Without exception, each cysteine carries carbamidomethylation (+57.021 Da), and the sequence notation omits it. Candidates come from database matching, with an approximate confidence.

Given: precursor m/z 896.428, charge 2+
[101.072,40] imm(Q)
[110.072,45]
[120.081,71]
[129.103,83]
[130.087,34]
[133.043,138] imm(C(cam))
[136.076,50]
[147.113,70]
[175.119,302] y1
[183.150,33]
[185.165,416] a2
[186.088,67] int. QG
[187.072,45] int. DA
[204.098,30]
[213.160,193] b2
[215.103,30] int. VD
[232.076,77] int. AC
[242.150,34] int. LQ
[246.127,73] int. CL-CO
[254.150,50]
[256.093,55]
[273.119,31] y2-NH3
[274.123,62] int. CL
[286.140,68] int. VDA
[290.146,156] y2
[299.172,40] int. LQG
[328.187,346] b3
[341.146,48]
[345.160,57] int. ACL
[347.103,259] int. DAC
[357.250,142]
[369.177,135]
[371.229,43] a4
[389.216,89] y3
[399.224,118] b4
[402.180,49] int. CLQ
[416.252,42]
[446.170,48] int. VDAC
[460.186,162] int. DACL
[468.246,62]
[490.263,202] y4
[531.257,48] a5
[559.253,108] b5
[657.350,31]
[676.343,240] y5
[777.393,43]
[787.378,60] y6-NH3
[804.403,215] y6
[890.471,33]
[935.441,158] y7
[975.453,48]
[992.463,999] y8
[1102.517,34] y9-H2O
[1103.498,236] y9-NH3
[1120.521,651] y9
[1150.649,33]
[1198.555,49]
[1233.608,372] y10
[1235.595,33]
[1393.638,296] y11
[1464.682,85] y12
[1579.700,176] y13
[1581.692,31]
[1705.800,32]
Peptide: IVDACLQGMQWTVDR (confidence 99%)
Modified residues: only the fixed ones | Cleavages seen: 13 of 14 | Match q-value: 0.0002 | Neutral mass: 1790.841 Da | Stretches of unproven order: I1-V2

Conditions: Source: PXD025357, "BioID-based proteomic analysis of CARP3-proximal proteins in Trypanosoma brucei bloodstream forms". Material from Trypanosoma brucei was analysed. Sample conditions: material: cells; time: bloodstream form. Proteins were digested with trypsin. Measured on Q Exactive. Multiply charged fragments may be listed at their singly charged m/z, since the data were charge-deconvoluted.